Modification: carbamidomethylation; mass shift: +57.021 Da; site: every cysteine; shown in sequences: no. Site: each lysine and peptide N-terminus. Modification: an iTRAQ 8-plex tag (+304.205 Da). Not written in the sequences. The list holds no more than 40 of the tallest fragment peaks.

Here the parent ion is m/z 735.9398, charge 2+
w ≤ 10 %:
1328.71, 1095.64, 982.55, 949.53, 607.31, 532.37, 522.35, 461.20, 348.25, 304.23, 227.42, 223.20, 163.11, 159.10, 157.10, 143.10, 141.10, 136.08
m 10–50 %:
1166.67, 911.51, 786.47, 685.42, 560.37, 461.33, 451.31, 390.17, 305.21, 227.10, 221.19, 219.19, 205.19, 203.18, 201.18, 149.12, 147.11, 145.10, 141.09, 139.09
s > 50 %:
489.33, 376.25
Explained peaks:
mz,ion
451.31,y1
522.35,y2
685.42,y3
911.51,y5
982.55,y6
1095.64,y7
376.25,b1
489.33,b2
560.37,b3
786.47,b5
949.53,b6
348.25,a1
461.33,a2
532.37,a3
227.10,int(PE)
390.17,int(PEY)
461.20,int(APEY)
136.08,imm. Y
Top candidate: ALAPEYAK - 0.99
Elemental formula: C54[13C]14H111N15[15N]2O18; Calculated monoisotopic mass: 1469.8703 Da; Bonds covered: 6 of 7; Stretches of unproven order: P4-E5

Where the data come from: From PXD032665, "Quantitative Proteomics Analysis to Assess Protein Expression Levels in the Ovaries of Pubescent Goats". Sample: Capra hircus. Recorded for this sample: strain: Anhui white goat; material: ovary; itraq mix: prepubertal and pubertal ovaries. Enzyme used for proteolysis: trypsin. Instrument = Q Exactive HF.